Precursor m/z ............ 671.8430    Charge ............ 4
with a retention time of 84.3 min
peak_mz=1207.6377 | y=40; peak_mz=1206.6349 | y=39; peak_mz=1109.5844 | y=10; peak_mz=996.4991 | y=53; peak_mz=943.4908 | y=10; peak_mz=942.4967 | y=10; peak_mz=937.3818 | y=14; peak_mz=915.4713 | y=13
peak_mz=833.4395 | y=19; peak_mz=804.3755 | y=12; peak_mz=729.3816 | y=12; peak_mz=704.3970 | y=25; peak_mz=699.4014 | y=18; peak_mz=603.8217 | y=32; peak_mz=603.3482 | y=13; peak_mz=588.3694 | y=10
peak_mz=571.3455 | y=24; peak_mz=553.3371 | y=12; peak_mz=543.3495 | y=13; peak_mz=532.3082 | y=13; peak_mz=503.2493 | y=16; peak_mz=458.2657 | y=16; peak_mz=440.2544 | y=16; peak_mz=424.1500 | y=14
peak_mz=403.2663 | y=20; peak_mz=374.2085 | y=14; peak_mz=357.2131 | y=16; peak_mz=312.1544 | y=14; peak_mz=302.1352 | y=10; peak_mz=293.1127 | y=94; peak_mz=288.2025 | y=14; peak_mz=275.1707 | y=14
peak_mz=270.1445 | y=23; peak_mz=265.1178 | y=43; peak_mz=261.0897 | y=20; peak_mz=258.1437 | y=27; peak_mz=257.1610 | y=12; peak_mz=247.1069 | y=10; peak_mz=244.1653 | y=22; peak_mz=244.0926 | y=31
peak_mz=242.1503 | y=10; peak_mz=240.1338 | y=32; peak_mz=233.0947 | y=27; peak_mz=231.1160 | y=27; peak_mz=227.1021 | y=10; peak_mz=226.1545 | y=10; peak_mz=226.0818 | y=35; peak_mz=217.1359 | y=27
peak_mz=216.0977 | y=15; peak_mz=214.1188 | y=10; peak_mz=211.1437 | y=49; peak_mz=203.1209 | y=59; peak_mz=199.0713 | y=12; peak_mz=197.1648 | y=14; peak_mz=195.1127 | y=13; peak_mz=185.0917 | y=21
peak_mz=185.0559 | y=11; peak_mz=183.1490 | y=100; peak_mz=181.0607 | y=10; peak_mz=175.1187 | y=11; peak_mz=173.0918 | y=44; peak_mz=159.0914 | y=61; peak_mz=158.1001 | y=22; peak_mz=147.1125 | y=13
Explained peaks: y1 (147.1125); y2 (275.1707); y3 (403.2663); y4 (532.3082); y5 (603.3482); y6 (704.3970); y7 (833.4395); y8 (996.4991); y9 (1109.5844); y10 (1206.6349); y10++ (603.8217); b3 (357.2131); b4 (458.2657); b5 (571.3455); b6 (699.4014); b8 (942.4967); y2-H2O (257.1610); y2-NH3 (258.1437); b4-H2O (440.2544); b5-H2O (553.3371); a5 (543.3495); internal ETA (302.1352); internal PIY (374.2085); internal PIYE (503.2493); y10 M+1 (1207.6377)
Match: KLDTLQNEYEMLPIYETAEKQK
Certainty: 0.99
Modified residues: none; Chemical formula: C119H190N28O40S; Calculated mass: 2683.3415 Da; Precursor mass error: +0.5 ppm; Matched intensity: 33%; Source protein: Radial spoke head component 4A (RSPH4A, F6Q808); Residues: 264-285; Neutral mass: 2683.343 Da

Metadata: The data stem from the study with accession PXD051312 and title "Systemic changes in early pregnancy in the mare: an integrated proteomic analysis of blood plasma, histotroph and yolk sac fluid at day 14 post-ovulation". Sample species: Equus caballus. The peptides come from proteins digested with trypsin. Fragmented using HCD.